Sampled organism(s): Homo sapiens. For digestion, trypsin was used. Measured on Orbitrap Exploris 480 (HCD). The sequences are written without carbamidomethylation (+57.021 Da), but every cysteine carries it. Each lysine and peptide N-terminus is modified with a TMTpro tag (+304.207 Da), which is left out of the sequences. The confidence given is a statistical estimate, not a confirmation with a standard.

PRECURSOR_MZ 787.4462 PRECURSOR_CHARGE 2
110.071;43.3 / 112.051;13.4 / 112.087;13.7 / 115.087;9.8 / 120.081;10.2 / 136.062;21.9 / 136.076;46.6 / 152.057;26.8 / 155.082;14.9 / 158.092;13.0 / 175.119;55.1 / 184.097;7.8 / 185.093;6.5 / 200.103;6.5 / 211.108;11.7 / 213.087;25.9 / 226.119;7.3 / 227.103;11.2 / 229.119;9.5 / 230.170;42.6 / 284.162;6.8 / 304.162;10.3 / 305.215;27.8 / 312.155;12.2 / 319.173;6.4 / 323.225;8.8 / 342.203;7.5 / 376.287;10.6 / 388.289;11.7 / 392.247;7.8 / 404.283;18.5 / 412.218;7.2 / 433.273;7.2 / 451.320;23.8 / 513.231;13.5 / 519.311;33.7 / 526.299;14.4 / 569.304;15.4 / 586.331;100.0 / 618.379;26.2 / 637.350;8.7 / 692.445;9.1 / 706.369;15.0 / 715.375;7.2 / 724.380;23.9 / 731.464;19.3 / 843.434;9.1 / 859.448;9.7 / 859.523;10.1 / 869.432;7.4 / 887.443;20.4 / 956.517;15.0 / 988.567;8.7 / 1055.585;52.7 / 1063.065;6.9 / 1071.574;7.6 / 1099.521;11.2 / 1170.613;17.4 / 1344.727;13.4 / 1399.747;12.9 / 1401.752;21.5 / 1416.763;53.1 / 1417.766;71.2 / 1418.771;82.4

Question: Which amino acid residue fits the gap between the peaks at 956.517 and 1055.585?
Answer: Gap of 99.068 observed, consistent with residue mass 99.068 for valine (V).

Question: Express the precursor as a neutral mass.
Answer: That works out to 1572.878 Da: (m/z − 1.00728) × 2.

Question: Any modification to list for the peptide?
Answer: Negative.

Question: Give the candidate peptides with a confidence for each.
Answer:
1. VDVIQEPGLSGR 99%

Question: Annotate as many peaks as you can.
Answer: 175.119 = y1; 319.173 = y3; 586.331 = y6; 715.375 = y7; 843.434 = y8; 956.517 = y9; 1055.585 = y10; 1170.613 = y11; 404.283 = b1; 519.311 = b2; 618.379 = b3; 731.464 = b4; 859.523 = b5; 988.567 = b6; 158.092 = y1-NH3; 569.304 = y6-NH3; 376.287 = a1; 412.218 = PGLSG internal; 112.087 = R-NH3 immonium; 305.215 = cleaved tag